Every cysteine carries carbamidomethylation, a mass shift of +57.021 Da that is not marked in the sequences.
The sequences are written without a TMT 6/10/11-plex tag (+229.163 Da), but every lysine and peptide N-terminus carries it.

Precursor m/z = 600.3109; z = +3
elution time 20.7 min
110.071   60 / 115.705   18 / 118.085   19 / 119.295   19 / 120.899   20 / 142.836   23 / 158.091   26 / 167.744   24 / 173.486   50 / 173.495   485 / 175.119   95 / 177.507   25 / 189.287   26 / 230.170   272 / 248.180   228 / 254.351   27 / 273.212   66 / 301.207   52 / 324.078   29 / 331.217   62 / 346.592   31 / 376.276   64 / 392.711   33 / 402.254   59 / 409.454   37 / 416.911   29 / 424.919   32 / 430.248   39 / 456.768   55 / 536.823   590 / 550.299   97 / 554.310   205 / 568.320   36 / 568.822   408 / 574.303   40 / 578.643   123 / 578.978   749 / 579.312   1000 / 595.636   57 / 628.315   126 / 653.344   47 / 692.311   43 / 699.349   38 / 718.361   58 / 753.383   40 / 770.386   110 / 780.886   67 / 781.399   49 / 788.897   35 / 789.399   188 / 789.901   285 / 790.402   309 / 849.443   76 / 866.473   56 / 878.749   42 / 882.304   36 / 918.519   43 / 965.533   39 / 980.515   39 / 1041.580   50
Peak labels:
y1	175.119
y5	866.473
y6	965.533
y8^2+	554.310
b1	301.207
b2	430.248
b4	692.311
y1-17	158.091
y5-17	849.443
b4-64	628.315
b5-64	699.349
b6-64	770.386
a1	273.212
a2	402.254
precursor-64^3+	578.978
whole tag	230.170
precursor-64^3+ M+1	579.312
Peptide matches:
1) AEM[Oxidation]DAAVSSCKR | probable
Modifications: oxidation on M3
Chemical formula: C67[13C]8H129N19[15N]2O25S2
Calculated mass: 1797.9119 Da
Mass error: -0.6 ppm
Neutral mass: 1797.911 Da

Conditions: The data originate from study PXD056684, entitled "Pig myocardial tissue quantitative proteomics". Organism(s): Sus scrofa domesticus. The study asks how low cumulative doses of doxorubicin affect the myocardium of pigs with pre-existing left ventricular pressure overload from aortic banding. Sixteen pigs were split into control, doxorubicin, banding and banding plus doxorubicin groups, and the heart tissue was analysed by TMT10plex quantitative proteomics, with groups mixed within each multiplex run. Conditions of this sample: strain: Large White; material: myocardial tissue. Peptides were generated by digestion with trypsin. Instrument and fragmentation method: Orbitrap Fusion, HCD.